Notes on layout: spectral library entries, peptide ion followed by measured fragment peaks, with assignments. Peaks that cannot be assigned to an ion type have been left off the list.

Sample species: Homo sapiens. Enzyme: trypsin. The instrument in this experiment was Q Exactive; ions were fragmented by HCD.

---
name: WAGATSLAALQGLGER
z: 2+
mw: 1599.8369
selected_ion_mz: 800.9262
MZ: [159.092,175.119,201.123,230.130,242.114,242.150,258.124,260.123,301.150,315.145,358.187,361.183,386.183,469.220,474.267,531.288,556.251,641.341,642.323,659.346,669.339,687.346,740.376,772.431,843.468,897.479,914.505,1027.590,1097.599,1114.622,1215.670,1286.706,1325.713,1326.706,1343.728,1414.770]
ab: [0.522,0.186,0.037,0.244,0.058,0.106,0.274,0.044,0.051,0.405,0.121,0.131,0.081,0.074,0.050,0.311,0.040,0.043,0.097,0.283,0.045,0.052,0.044,0.363,0.658,0.044,1.000,0.375,0.038,0.604,0.587,0.111,0.044,0.045,0.548,0.194]
label: ["imm. W","y1","int(SL)","a2","int(ATS-H2O)","int(LQ)","b2","int(ATS)","int(AGAT)","b3","a4","y3","b4","b5-H2O","y4","y5","b6-H2O","y6-H2O","y6-NH3","y6","b7-H2O","b7","b8-H2O","y7","y8","y9-NH3","y9","y10","y11-NH3","y11","y12","y13","y14-H2O","y14-NH3","y14","y15"]
Certainty: almost certain, 99%

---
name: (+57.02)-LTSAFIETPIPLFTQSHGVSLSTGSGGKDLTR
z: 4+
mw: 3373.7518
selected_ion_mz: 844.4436
MZ: [143.118,171.113,175.119,183.149,187.144,197.129,199.108,211.144,213.087,215.139,219.113,231.098,233.165,242.114,243.134,244.165,254.150,260.125,261.160,272.160,294.181,306.145,312.192,341.182,344.183,358.212,389.251,390.201,407.192,412.218,419.229,430.230,445.737,459.261,491.249,504.277,549.305,577.299,587.319,690.388,746.415,749.055,786.409,819.432,829.933,830.428,833.440,890.470,944.481,944.980,991.527,1018.014,1018.516,1074.556,1078.550,1114.083,1123.082,1179.635,1191.629,1228.158,1278.671,1343.200,1377.727,1434.751,1658.839]
ab: [0.616,0.048,0.082,0.546,0.063,0.059,0.084,0.309,0.098,0.125,0.052,0.065,0.272,0.067,0.186,0.128,0.115,0.050,0.135,0.219,0.047,0.257,0.116,0.242,0.070,0.085,0.253,0.073,0.092,0.432,0.066,0.223,0.056,0.049,0.048,0.182,0.081,0.230,0.051,0.082,0.072,0.419,0.058,0.116,0.052,0.072,0.079,0.163,0.099,0.126,0.071,0.135,0.195,0.070,0.202,0.100,1.000,0.061,0.064,0.322,0.285,0.062,0.047,0.173,0.057]
label: ["a1","b1","y1","int(PI-CO)","int(LT-CO)","int(LT-H2O)","int(TP)","int(PI)","int(ET-H2O)","int(LT)","int(AF)","int(ET)","int(FI-CO)","int(TSA-H2O)","int(IE)","a2","b2-H2O","int(TSA)","int(FI)","b2","int(TPI-H2O)","int(SAF)","int(TPI)","b3-H2O","int(IET)","int(PLF)","y3","int(FIE)","int(TSAF)","b4-H2O","int(SAFI)","b4","y9 2+","int(PLFT)","int(FIET)","y4","a5","b5","y12-H2O 2+","b6","y7","y22 3+","y16 2+","b7","y17 2+","y17 2+ isotope","y8","y9","y19 2+","y19 2+ isotope","y10","y20 2+","y20 2+ isotope","y21 2+","y11","y22-H2O 2+","y22 2+","y23 2+","y12","y24 2+","y13","y26 2+","y14","y15","y17"]
Certainty: highly likely, 85%